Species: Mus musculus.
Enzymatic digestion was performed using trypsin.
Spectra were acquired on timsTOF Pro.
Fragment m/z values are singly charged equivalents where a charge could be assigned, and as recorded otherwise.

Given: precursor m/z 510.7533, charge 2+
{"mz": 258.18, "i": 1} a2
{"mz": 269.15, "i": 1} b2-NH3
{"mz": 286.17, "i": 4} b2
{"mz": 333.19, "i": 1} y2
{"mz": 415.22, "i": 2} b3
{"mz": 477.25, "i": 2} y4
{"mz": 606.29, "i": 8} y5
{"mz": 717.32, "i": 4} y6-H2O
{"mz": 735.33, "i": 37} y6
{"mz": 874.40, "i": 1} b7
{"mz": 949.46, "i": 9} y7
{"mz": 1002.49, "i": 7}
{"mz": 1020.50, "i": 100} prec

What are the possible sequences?
AK[hydroxyisobutyryl]EEGSWK, probability 90%